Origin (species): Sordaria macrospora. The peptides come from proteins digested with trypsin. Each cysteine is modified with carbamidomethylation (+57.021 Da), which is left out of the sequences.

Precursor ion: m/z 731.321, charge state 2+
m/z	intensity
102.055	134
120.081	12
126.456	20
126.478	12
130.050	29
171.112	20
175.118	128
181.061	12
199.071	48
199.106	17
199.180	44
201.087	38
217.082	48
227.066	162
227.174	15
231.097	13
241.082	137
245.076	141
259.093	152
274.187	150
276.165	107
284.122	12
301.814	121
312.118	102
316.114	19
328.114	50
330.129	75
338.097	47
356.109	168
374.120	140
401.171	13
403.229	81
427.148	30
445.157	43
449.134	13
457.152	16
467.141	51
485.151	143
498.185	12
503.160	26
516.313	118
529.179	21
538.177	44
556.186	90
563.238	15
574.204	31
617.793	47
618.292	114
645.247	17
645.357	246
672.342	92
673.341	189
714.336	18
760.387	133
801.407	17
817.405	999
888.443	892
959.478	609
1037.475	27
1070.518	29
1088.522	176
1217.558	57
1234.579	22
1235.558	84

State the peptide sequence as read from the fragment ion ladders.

Precursor m/z = 731.321, charge = 2+, neutral mass = 1460.627 Da.

y series | from C-terminus | start H2O + H+ (19.018):
y1 175.118: +156.100 = R
y2 274.187: +99.069 = V
y3 403.229: +129.042 = E
y4 516.313: +113.084 = L/I
y5 645.357: +129.044 = E
y6 760.387: +115.030 = D
y7 817.405: +57.018 = G
y8 888.443: +71.038 = A
y9 959.478: +71.035 = A
y10 1088.522: +129.044 = E
y11 1217.558: +129.036 = E
Subtracting the last y ion from MH+: 244.08 = a gap (could be D + E, or M(+15.99) + P, in either order)

b series, read from the N-terminus, beginning at a proton (1.007):
b2 245.076: +244.069 = a gap (could be D + E, or M(+15.99) + P, in either order)
b3 374.120: +129.044 = E
b4 503.160: +129.040 = E
b5 574.204: +71.044 = A

From these steps alone: <gap 244.069>EEAAGDELEVR. Read L as L or I.

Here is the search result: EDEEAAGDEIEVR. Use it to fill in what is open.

244.069: ED, 244.070 by calculation
Calculated mass 1460.627 Da; observed 1460.627 Da.

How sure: very high, 99%
Fragment matches: {"y7": 817.405, "y8": 888.443, "y9": 959.478, "y5": 645.357, "y10": 1088.522, "b3-H2O": 356.109, "b2-H2O": 227.066, "int(EE)": 259.093, "y2": 274.187, "b4-H2O": 485.151, "b2": 245.076, "b3": 374.120, "int(EE-H2O)": 241.082, "a1": 102.055, "y6": 760.387, "y1": 175.118, "y4": 516.313, "int(EEA-H2O)": 312.118, "b5-H2O": 556.186, "y3": 403.229, "int(EEA)": 330.129, "y11": 1217.558, "a2": 217.082, "int(DEEA)": 445.157, "int(EA)": 201.087, "b5": 574.204, "y10-H2O": 1070.518, "b4": 503.160, "int(EE-CO)": 231.097}